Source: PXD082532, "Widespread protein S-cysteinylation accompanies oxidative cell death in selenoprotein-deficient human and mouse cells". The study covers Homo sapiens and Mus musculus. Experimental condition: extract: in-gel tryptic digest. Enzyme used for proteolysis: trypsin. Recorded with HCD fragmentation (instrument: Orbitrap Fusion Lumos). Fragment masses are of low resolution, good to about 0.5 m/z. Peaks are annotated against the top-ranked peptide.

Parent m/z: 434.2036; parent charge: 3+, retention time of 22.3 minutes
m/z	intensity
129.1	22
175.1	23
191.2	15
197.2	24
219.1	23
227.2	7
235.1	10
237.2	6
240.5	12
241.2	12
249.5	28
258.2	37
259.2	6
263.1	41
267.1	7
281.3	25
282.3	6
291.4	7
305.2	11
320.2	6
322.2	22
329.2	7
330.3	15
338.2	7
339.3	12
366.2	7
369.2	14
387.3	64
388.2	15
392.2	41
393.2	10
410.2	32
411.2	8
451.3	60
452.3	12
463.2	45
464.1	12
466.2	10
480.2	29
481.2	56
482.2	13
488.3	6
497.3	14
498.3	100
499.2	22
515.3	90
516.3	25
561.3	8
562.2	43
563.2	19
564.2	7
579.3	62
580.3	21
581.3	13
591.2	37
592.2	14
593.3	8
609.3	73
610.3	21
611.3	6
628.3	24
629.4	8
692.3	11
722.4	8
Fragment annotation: 175.1 is y1 +R, 322.2 is y2 +M(ox), 451.3 is y3 +E, 579.3 is y4 +Q, 692.3 is y5 +I, 410.2 is b3 +(ac)-THE, 481.2 is b4 +A, 241.2 is b4^2, 609.3 is b5 +Q, 722.4 is b6 +I, 561.3 is y4-18, 263.1 is b2-18, 392.2 is b3-18, 463.2 is b4-18, 305.2 is b5^2 or y2-17, 393.2 is b3-18 isotope, 411.2 is b3 isotope, 452.3 is y3 isotope, 464.1 is b4-18 isotope, 482.2 is b4 isotope, 580.3 is y4 isotope, 610.3 is b5 isotope
Best match: (ac)-THEAQIQEM(ox)R
ID confidence: 90%
Could also be: none in contention
Modified residues: acetylation on the N-terminus and oxidation on M9
Formula: C52H85N17O20S
Theoretical neutral mass: 1299.5877 Da
Order not shown by the fragments: T1-E3